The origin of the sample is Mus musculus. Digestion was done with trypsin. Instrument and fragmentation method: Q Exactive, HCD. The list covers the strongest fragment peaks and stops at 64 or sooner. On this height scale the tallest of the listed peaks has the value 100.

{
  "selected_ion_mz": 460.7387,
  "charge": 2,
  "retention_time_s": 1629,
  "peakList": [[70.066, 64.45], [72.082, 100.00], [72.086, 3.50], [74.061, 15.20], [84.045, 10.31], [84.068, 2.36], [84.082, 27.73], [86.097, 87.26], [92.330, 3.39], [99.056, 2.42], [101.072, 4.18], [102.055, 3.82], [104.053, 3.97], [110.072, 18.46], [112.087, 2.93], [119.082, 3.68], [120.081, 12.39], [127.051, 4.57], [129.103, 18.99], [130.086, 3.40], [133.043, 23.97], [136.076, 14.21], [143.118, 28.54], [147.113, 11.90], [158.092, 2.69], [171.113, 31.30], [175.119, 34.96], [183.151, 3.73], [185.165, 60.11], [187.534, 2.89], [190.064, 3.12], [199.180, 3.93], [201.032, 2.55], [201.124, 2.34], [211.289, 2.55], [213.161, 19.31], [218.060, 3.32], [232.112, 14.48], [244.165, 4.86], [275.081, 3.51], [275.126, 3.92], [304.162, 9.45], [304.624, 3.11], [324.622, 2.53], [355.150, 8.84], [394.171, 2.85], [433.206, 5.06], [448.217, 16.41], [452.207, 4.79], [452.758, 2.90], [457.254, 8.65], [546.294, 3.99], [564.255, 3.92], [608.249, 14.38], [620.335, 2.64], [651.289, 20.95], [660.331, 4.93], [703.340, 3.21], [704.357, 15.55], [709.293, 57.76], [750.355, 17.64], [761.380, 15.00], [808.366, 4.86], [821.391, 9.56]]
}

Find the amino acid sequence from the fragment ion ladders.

In neutral form, the 2+ precursor at m/z 460.7387 has a mass of 919.463 Da.

y ions in order from the C-terminus, measured from water plus a proton (19.018):
y1 175.119: +156.101 = R
y(n) 564.255: +389.136 = a stretch that the mass alone does not identify
y(n) 651.289: +87.034 = S
y(n) 750.355: +99.066 = V
y(n) 821.391: +71.036 = A
Mass difference, last y ion to MH+: 99.08 = V

These steps get as far as VAVS{389.136}R, leaving the gaps open.

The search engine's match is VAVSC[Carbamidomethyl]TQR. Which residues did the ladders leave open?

The gap of 389.136 is C[Carbamidomethyl]TQ, calculated 389.137.
The whole peptide comes to 919.455 Da, against 919.463 measured.

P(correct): 98%
Peak assignments:
ion	m/z
imm V	72.082
imm T	74.061
imm Q-NH3	84.045
imm Q	101.072
imm R-NH3	112.087
imm C(cam)	133.043
a2	143.118
y1-NH3	158.092
b2	171.113
y1	175.119
y4	564.255
y5	651.289
y6	750.355
y7	821.391
Probably mixed in: IVTC[Carbamidomethyl]GTDR, charge 2, m/z 461.23; its peaks: b2 213.161, y4 448.217, y5 608.249, y6 709.293, y7 808.366